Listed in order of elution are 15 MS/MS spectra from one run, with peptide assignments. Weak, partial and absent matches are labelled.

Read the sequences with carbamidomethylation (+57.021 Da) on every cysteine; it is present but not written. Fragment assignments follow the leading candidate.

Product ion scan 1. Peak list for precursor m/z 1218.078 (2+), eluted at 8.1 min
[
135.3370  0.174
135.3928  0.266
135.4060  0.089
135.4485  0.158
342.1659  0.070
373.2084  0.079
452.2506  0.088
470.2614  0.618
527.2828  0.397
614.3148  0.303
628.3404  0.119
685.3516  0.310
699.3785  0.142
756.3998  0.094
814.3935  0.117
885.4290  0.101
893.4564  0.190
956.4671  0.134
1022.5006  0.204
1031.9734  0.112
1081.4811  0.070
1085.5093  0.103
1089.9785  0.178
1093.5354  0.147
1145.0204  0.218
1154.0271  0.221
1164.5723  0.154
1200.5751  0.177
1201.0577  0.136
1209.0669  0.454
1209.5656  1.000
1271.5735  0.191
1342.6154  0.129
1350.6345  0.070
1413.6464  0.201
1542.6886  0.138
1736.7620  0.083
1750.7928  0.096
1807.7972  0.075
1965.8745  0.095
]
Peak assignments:
| m/z | ion |
|---|---|
| 373.2084 | y3 |
| 452.2506 | y4-H2O |
| 470.2614 | y4 |
| 527.2828 | y5 |
| 614.3148 | y6 |
| 628.3404 | b5 |
| 685.3516 | y7 |
| 699.3785 | b6 |
| 756.3998 | b7 |
| 814.3935 | y8 |
| 885.4290 | y9 |
| 893.4564 | b8 |
| 956.4671 | y10 |
| 1022.5006 | b9 |
| 1031.9734 | b21^2 |
| 1085.5093 | y11 |
| 1089.9785 | y22^2 |
| 1093.5354 | b10 |
| 1145.0204 | b23^2 |
| 1154.0271 | y23^2 |
| 1164.5723 | b11 |
| 1209.0669 | precursor-H2O^2 |
| 1209.5656 | precursor-NH3^2 |
| 1271.5735 | y13 |
| 1342.6154 | y14 |
| 1350.6345 | b13 |
| 1413.6464 | y15 |
| 1542.6886 | y16 |
| 1736.7620 | y18 |
| 1750.7928 | b17 |
| 1807.7972 | y19 |
| 1965.8745 | b20 |
Top candidate: KKNQEAGHEAAGEEAAEASGPPEK, probability 0.99
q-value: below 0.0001; Species: Mus musculus

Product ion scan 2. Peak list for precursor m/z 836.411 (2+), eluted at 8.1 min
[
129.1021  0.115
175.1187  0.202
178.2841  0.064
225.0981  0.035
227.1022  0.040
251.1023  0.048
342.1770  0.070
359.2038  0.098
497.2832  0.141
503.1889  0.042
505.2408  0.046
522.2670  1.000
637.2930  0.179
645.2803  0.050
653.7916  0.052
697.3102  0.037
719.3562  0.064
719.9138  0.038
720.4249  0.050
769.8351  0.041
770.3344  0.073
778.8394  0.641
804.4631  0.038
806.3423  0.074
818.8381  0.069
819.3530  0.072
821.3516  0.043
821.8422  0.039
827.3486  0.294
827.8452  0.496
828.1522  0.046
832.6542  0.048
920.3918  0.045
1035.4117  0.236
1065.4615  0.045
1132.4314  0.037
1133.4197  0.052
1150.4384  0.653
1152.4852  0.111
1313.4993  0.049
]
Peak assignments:
| m/z | ion |
|---|---|
| 175.1187 | y1 |
| 497.2832 | y4 |
| 719.3562 | y13^2 |
Top candidate: YAPEKQAQGSDPQPR, probability 0.60

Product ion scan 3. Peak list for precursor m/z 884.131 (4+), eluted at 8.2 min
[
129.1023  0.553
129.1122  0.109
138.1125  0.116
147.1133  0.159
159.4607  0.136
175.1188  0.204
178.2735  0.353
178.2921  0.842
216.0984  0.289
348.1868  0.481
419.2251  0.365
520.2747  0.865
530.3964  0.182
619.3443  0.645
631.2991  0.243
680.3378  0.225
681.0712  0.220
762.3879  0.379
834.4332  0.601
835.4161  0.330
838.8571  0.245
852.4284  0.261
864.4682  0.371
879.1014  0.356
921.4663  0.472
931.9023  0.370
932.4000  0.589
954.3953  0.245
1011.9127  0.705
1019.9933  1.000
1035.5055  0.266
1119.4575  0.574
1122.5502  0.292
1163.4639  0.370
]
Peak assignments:
| m/z | ion |
|---|---|
| 129.1023 | y1-H2O |
| 147.1133 | y1 |
| 216.0984 | internal-SQ |
| 348.1868 | y4 |
| 419.2251 | y5 |
| 520.2747 | y6 |
| 619.3443 | y7 |
| 834.4332 | y9 |
| 838.8571 | b17^2 |
| 921.4663 | y10 |
| 931.9023 | b19^2 |
| 932.4000 | b19^2 13C |
| 1011.9127 | b20^2 |
| 1035.5055 | y11 |
| 1119.4575 | b22^2 |
| 1122.5502 | y12 |
Top candidate: SSSSGSHQDSATSEGDRSVCSQSSSNSSQVTAGSGK, probability 0.90
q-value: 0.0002; Species: Mus musculus

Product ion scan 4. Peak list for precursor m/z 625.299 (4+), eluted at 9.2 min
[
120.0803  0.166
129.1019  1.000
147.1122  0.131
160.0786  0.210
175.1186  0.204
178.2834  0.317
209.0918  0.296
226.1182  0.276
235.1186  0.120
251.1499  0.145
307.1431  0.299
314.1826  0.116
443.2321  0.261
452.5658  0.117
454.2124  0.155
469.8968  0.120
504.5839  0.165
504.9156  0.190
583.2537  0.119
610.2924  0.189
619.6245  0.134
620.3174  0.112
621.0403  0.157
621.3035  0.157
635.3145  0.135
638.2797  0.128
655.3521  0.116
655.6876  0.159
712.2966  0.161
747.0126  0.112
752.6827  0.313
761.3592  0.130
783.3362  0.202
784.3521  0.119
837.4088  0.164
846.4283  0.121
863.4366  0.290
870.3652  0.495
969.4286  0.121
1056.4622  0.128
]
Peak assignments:
| m/z | ion |
|---|---|
| 120.0803 | imm(F) |
| 129.1019 | y1-H2O |
| 147.1122 | y1 |
| 226.1182 | b2-NH3 |
| 307.1431 | y2 |
| 314.1826 | b3 |
| 452.5658 | b13^3 |
| 454.2124 | y3 |
| 583.2537 | y4 |
| 621.0403 | precursor-NH3^4 |
| 712.2966 | y5 |
| 752.6827 | y21^3 |
| 783.3362 | y6 |
| 870.3652 | y7 |
| 969.4286 | y8 |
| 1056.4622 | y9 |
Top candidate: NKAEGVKEHAGPHSSVSAEEFCK, probability 0.99
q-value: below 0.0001; Species: Mus musculus

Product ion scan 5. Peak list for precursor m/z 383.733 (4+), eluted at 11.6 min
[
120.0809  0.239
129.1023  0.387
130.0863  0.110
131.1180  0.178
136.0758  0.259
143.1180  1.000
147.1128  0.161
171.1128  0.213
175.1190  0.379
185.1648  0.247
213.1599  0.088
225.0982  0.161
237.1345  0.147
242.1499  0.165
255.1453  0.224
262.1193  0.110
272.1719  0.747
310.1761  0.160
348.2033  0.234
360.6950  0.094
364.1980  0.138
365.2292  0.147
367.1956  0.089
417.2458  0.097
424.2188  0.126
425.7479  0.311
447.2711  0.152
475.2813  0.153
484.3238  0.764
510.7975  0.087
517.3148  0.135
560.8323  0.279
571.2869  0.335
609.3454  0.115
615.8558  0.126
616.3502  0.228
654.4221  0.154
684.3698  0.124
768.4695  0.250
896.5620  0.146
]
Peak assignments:
| m/z | ion |
|---|---|
| 143.1180 | a2 |
| 171.1128 | b2 |
| 175.1190 | y1 |
| 185.1648 | internal-VL-CO |
| 213.1599 | internal-VL |
| 225.0982 | internal-SH |
| 242.1499 | internal-LQ |
| 255.1453 | y2-NH3 |
| 272.1719 | y2 |
| 484.3238 | y4 |
| 517.3148 | y9^2 |
| 560.8323 | y10^2 |
| 615.8558 | y11-H2O^2 |
| 616.3502 | y11-NH3^2 |
| 654.4221 | y6 |
| 768.4695 | y7 |
| 896.5620 | y8 |
Top candidate: AVLQSHKNGIVLPR, probability 0.99
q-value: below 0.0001; Species: Mus musculus

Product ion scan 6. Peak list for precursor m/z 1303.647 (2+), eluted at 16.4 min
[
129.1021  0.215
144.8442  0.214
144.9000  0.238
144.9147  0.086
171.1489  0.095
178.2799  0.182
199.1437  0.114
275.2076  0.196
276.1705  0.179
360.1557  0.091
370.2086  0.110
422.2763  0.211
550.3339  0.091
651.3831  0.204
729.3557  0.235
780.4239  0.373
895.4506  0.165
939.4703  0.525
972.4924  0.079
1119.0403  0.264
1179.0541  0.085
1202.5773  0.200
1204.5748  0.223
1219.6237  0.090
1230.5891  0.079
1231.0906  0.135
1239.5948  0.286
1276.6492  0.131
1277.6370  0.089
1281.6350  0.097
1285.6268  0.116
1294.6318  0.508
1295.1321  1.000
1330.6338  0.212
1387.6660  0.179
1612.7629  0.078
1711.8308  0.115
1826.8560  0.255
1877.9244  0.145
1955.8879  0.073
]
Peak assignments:
| m/z | ion |
|---|---|
| 129.1021 | y1-H2O |
| 171.1489 | a2 |
| 199.1437 | b2 |
| 275.2076 | y2 |
| 276.1705 | internal-FK |
| 360.1557 | internal-PFD |
| 370.2086 | b4 |
| 422.2763 | y3 |
| 550.3339 | y4 |
| 651.3831 | y5 |
| 729.3557 | b7 |
| 780.4239 | y6 |
| 895.4506 | y7 |
| 939.4703 | y16^2 |
| 972.4924 | b9 |
| 1119.0403 | y19^2 |
| 1202.5773 | b11 |
| 1204.5748 | y21^2 |
| 1219.6237 | y10 |
| 1230.5891 | b22^2 |
| 1231.0906 | b22^2 13C |
| 1276.6492 | y11 |
| 1294.6318 | precursor-H2O^2 |
| 1295.1321 | precursor-NH3^2 |
| 1330.6338 | b12 |
| 1387.6660 | b13 |
| 1612.7629 | b15 |
| 1711.8308 | b16 |
| 1826.8560 | b17 |
| 1877.9244 | y16 |
| 1955.8879 | b18 |
Top candidate: VVGNPFDSRTEQGPQVDETQFKK, probability 0.99
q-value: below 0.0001; Species: Mus musculus

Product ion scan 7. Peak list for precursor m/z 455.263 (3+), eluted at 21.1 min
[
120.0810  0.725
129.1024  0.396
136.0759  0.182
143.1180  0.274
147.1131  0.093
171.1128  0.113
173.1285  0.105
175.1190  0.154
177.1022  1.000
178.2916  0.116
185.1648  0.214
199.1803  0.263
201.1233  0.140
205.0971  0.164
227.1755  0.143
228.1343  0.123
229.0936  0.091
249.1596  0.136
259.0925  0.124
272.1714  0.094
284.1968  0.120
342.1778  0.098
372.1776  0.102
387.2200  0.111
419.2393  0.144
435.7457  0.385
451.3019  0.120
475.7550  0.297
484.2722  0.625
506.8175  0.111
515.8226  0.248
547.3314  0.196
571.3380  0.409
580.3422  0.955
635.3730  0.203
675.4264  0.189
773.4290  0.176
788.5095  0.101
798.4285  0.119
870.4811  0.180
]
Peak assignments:
| m/z | ion |
|---|---|
| 120.0810 | imm(F) |
| 175.1190 | y1 |
| 177.1022 | a2 |
| 199.1803 | internal-II-CO |
| 205.0971 | b2 |
| 227.1755 | internal-II |
| 259.0925 | internal-EE |
| 272.1714 | y2 |
| 372.1776 | internal-EEI |
| 419.2393 | y3 |
| 451.3019 | y7^2 |
| 506.8175 | y8-H2O^2 |
| 515.8226 | y8^2 |
| 547.3314 | y4 |
| 571.3380 | y9-H2O^2 |
| 580.3422 | y9^2 |
| 675.4264 | y5 |
| 788.5095 | y6 |
Top candidate: GFEEIIKKFPR, probability 0.99
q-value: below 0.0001

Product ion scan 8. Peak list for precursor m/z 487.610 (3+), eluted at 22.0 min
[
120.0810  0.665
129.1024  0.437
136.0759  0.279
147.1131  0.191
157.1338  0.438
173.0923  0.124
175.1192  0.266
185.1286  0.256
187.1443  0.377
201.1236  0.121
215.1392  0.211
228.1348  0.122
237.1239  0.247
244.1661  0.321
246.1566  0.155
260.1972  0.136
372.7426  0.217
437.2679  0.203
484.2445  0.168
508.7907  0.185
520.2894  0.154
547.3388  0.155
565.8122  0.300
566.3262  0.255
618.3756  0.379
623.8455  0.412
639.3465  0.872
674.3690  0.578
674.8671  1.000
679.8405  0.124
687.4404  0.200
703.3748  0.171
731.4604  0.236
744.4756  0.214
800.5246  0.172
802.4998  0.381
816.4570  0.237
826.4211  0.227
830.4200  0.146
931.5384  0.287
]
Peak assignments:
| m/z | ion |
|---|---|
| 175.1192 | y1 |
| 187.1443 | a2 |
| 215.1392 | b2 |
| 547.3388 | y4 |
| 566.3262 | y10^2 |
| 618.3756 | y5 |
| 623.8455 | y11^2 |
| 674.3690 | y12^2 |
| 731.4604 | y6 |
| 802.4998 | y7 |
| 931.5384 | y8 |
Top candidate: ITDSLEALAMIKR, probability 0.99
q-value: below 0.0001; Species: Mus musculus

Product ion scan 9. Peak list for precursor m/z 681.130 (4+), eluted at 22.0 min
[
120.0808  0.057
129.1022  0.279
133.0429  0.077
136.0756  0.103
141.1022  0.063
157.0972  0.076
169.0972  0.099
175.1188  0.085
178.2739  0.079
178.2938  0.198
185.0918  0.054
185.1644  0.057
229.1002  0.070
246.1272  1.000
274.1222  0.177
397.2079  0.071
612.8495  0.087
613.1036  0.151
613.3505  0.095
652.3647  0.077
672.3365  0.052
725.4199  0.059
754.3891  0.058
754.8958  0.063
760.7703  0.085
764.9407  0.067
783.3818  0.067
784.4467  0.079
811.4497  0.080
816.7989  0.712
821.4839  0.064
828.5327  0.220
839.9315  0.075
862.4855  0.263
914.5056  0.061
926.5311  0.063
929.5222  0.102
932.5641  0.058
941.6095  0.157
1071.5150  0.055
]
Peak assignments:
| m/z | ion |
|---|---|
| 133.0429 | a1 |
| 141.1022 | internal-PA-CO |
| 169.0972 | internal-PA |
| 175.1188 | y1 |
| 246.1272 | a2 |
| 274.1222 | b2 |
| 397.2079 | internal-PALD |
| 612.8495 | y22^4 |
| 613.1036 | y22^4 13C |
| 613.3505 | y22^4 13C2 |
| 760.7703 | y20^3 |
| 784.4467 | y21^3 |
| 816.7989 | y22^3 |
| 828.5327 | y7 |
| 862.4855 | y15^2 |
| 926.5311 | y16^2 |
| 941.6095 | y8 |
Top candidate: CIPALDSLKPANEDQKIGIEIIKR, probability 0.90
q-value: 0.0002; Species: Mus musculus

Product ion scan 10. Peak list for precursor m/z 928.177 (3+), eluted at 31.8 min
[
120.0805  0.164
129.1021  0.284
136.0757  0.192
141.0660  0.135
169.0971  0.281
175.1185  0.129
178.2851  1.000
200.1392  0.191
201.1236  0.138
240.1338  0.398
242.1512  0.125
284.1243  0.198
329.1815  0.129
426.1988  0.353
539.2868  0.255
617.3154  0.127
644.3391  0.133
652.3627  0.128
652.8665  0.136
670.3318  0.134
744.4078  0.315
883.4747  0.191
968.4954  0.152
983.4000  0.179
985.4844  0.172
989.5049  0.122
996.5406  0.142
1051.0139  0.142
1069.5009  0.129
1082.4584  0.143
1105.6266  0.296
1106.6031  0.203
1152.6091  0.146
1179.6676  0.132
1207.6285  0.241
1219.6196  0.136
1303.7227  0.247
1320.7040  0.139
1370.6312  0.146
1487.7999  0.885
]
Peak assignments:
| m/z | ion |
|---|---|
| 129.1021 | y1-H2O |
| 136.0757 | imm(Y) |
| 240.1338 | internal-PAA |
| 284.1243 | b3 |
| 329.1815 | internal-SLQ |
| 426.1988 | b5 |
| 539.2868 | b6 |
| 652.3627 | y11^2 |
| 652.8665 | y11^2 13C |
| 670.3318 | b7 |
| 744.4078 | y13^2 |
| 1105.6266 | y9 |
| 1303.7227 | y11 |
| 1487.7999 | y13 |
Top candidate: ADPAALMASLQLLPSPTPNLEIKYTK, probability 0.90
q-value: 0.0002; Species: Mus musculus

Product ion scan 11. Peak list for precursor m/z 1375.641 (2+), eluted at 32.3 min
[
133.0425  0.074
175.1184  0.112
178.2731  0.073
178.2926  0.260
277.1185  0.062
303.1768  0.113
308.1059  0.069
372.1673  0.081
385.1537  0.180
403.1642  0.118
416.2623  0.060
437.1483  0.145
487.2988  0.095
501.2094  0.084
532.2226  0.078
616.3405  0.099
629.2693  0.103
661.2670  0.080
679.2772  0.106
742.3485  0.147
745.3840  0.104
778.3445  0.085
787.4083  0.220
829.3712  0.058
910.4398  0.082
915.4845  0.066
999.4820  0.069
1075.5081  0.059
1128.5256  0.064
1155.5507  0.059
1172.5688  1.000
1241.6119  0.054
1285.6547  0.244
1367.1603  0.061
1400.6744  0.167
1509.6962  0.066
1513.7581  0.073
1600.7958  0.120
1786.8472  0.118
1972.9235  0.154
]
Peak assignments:
| m/z | ion |
|---|---|
| 133.0425 | imm(C(cam)) |
| 175.1184 | y1 |
| 277.1185 | internal-FE |
| 303.1768 | y2 |
| 308.1059 | internal-CF |
| 385.1537 | b3-H2O |
| 403.1642 | b3 |
| 416.2623 | y3 |
| 437.1483 | internal-CFE |
| 487.2988 | y4 |
| 532.2226 | b4-H2O |
| 616.3405 | y5 |
| 661.2670 | b5-H2O |
| 679.2772 | b5 |
| 745.3840 | y6 |
| 778.3445 | b6 |
| 915.4845 | y8 |
| 1075.5081 | y9 |
| 1155.5507 | y10-NH3 |
| 1172.5688 | y10 |
| 1285.6547 | y11 |
| 1400.6744 | y12 |
| 1513.7581 | y13 |
| 1600.7958 | y14 |
| 1786.8472 | y16 |
| 1972.9235 | y18 |
Top candidate: ELCFEVGEGESLDLPCGLEEAIQR, probability 0.99
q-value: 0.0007; Species: Mus musculus

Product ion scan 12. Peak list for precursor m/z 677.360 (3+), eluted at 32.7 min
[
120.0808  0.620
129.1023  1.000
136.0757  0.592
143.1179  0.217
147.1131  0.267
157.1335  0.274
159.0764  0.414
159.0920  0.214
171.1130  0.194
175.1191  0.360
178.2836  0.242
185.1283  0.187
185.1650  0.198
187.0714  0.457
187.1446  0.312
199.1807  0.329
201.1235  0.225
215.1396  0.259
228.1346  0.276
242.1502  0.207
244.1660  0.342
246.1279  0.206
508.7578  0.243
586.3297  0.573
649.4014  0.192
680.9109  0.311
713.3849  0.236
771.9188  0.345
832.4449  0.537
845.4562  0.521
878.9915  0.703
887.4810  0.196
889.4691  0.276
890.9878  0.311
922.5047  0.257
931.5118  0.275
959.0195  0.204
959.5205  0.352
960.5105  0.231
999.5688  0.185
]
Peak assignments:
| m/z | ion |
|---|---|
| 129.1023 | y1-H2O |
| 147.1131 | y1 |
| 159.0764 | a2 |
| 187.0714 | b2 |
| 244.1660 | y2 |
| 586.3297 | y17^3 |
| 832.4449 | y8 |
| 878.9915 | y17^2 |
| 922.5047 | y18^2 |
| 931.5118 | y9 |
Top candidate: DASPGSTLEKLVSSVSDLPK, probability 0.90
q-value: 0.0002; Species: Mus musculus

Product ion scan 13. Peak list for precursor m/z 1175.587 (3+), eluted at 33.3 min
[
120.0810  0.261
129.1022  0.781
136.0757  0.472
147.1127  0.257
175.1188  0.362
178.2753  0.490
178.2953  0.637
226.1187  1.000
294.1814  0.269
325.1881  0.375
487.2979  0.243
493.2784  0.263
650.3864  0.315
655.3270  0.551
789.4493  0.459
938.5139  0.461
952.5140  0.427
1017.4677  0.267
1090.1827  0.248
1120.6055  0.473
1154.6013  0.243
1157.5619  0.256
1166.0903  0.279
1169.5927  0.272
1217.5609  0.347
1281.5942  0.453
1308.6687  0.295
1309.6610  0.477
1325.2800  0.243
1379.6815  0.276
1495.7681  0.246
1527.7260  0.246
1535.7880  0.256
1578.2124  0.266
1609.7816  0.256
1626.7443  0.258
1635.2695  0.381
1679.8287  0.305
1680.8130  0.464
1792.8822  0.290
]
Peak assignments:
| m/z | ion |
|---|---|
| 120.0810 | imm(F) |
| 129.1022 | y1-H2O |
| 136.0757 | imm(Y) |
| 147.1127 | y1 |
| 650.3864 | y6 |
| 1154.6013 | y21^2 |
| 1169.5927 | precursor-H2O^3 |
| 1217.5609 | b9 |
| 1535.7880 | y14 |
| 1680.8130 | b29-H2O^2 |
Top candidate: YYFYHGLSWPQLSYIAEDEDGKIVGYVLAK, probability 0.60

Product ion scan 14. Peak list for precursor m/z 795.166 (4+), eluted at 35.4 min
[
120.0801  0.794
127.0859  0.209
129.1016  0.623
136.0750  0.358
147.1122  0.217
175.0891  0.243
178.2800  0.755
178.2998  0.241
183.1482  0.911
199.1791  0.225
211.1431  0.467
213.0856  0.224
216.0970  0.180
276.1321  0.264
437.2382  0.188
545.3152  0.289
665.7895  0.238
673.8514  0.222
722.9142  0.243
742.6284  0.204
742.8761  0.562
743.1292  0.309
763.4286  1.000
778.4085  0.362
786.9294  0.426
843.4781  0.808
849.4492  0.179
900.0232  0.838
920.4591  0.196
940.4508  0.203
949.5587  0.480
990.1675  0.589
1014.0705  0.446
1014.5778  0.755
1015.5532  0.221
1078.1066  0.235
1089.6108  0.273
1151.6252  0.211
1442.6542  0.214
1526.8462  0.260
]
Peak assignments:
| m/z | ion |
|---|---|
| 120.0801 | imm(F) |
| 129.1016 | y1-H2O |
| 147.1122 | y1 |
| 175.0891 | a2 |
| 216.0970 | internal-GAS |
| 722.9142 | y12^2 |
| 786.9294 | y13^2 |
| 843.4781 | y14^2 |
| 900.0232 | y15^2 |
| 949.5587 | y16^2 |
| 1014.0705 | y17^2 |
| 1014.5778 | y17^2 13C |
| 1078.1066 | y18^2 |
| 1151.6252 | y19^2 |
Top candidate: AMSQDGASQFQEVILQELELSVKKELEK, probability 0.90
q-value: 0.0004; Species: Mus musculus

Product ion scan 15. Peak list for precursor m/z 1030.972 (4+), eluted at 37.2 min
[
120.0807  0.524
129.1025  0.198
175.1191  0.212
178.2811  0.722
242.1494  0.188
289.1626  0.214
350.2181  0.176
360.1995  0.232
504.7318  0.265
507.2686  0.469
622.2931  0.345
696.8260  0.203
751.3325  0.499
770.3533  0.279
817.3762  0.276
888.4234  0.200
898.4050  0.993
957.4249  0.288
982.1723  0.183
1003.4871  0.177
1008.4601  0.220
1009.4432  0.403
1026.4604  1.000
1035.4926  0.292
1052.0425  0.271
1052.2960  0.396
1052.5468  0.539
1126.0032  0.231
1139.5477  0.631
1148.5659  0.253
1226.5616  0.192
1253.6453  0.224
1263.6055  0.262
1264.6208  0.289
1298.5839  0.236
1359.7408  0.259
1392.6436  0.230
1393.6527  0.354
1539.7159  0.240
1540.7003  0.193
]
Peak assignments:
| m/z | ion |
|---|---|
| 120.0807 | b2-NH3^2 |
| 175.1191 | y1 |
| 242.1494 | internal-IQ |
| 289.1626 | y2 |
| 360.1995 | y3 |
| 504.7318 | y8-H2O^2 |
| 507.2686 | y4 |
| 622.2931 | y5 |
| 696.8260 | b12^2 |
| 751.3325 | y6 |
| 770.3533 | b13^2 |
| 817.3762 | b7 |
| 888.4234 | b8 |
| 898.4050 | y7 |
| 1008.4601 | y8-H2O |
| 1009.4432 | y8-NH3 |
| 1026.4604 | y8 |
| 1035.4926 | b9 |
| 1126.0032 | y19^2 |
| 1139.5477 | y9 |
| 1148.5659 | b10 |
| 1263.6055 | b11 |
| 1392.6436 | b12 |
| 1393.6527 | b12 13C |
| 1539.7159 | b13 |
Top candidate: VRGPEYDAFLDEFMEAASSKYGMNCLIQFEDFANR, probability 0.99
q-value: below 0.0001; Species: Mus musculus

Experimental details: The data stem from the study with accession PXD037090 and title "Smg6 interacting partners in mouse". organism=Mus musculus. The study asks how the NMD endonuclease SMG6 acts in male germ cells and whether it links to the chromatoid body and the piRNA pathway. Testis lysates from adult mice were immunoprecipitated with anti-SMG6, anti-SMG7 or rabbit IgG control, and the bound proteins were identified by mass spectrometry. Sample conditions: material: chromatoid body from testis; genotype: Smg6 germ-cell conditional knockout (Ngn3-Cre); extract: DDX4 immunoprecipitation (chromatoid body isolation). Digestion: trypsin. MS/MS on LTQ Orbitrap Elite, fragmentation by HCD.